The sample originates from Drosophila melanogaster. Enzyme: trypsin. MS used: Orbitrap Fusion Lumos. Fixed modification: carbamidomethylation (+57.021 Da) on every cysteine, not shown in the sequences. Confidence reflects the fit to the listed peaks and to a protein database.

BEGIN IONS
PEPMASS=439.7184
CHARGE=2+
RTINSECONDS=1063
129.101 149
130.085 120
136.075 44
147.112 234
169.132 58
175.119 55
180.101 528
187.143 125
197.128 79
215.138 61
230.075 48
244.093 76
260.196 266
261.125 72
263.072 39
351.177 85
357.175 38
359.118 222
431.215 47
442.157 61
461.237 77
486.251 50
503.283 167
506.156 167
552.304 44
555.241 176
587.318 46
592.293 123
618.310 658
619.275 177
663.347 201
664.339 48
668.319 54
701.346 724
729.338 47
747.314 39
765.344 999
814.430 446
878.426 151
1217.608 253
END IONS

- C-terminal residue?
  It is lysine (K).

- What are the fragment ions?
  147.112 y_1; 260.196 y_2; 503.283 y_4; 618.310 y_5; 765.344 y_6; 261.125 b_2; 129.101 y_1-H2O; 130.085 y_1-NH3; 486.251 y_4-NH3; 701.346 y_6-CH4SO; 197.128 b_2-CH4SO; 555.241 b_5-CH4SO; 668.319 b_6-CH4SO; 878.426 prec; 357.175 internal NEI; 359.118 internal DNE; 506.156 internal M[Oxidation]DNE

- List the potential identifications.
  LM[Oxidation]DNEIK 99%

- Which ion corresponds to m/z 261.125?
  m/z 261.125 is identified as b_2, representing the first 2 residues (LM), charge 1+.

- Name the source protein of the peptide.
  Tat-binding protein-1 (Rpt5, Q9XZC3), residues 40 to 46.

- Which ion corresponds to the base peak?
  The ion y_6 accounts for m/z 765.344: the last 6 residues (MDNEIK), charge 1+.